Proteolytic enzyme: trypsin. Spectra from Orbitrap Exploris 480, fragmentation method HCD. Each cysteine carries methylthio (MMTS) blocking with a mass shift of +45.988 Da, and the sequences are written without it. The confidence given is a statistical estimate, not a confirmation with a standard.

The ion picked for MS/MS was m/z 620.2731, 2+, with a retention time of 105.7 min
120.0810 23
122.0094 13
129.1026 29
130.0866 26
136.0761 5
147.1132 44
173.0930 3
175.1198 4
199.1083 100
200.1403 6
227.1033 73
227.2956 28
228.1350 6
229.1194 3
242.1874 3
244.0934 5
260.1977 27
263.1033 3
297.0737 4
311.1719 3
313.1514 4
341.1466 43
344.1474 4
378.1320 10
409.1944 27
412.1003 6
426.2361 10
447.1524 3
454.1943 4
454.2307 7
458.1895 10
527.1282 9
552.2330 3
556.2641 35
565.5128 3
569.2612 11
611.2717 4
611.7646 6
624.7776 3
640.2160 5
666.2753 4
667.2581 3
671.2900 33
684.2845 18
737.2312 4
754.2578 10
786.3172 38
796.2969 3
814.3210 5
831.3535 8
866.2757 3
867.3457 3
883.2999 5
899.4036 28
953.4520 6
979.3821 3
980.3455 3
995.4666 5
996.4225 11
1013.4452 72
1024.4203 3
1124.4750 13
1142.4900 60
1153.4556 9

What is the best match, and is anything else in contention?
PENLDDFCLK
Posterior probability: 0.99

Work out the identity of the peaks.
a2+ (199.1083), b2+ (227.1033), y8+ (1013.4452), y9+ (1142.4900), y1+ (147.1132), b3+ (341.1466), y6+ (786.3172), y4+ (556.2641), y5+ (671.2900), y1-H2O+ (129.1026), y7+ (899.4036), y2+ (260.1977), y3+ (409.1944), y1-NH3+ (130.0866), F immonium (120.0810), b6+ (684.2845), y9-H2O+ (1124.4750), y8-NH3+ (996.4225), b5+ (569.2612), internal-NLDD (458.1895), a4+ (426.2361), internal-DDF (378.1320), internal-DDFC (527.1282), b7+ (831.3535), b4+ (454.2307), internal-NL (228.1350), internal-DFC (412.1003), internal-NL-CO (200.1403), p-NH3++ (611.7646), b7-NH3+ (814.3210), internal-EN (244.0934), internal-FC (297.0737), b6-H2O+ (666.2753), internal-LDD (344.1474), a3+ (313.1514), p-H2O++ (611.2717), internal-LD (229.1194), y2-H2O+ (242.1874), b6-NH3+ (667.2581), internal-DF (263.1033), b8+ (980.3455), b5-NH3+ (552.2330)

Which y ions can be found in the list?
y1, y2, y3, y4, y5, y6, y7, y8 and y9.

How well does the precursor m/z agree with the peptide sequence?
The theoretical m/z is 620.2728, which gives an error of +0.4 ppm.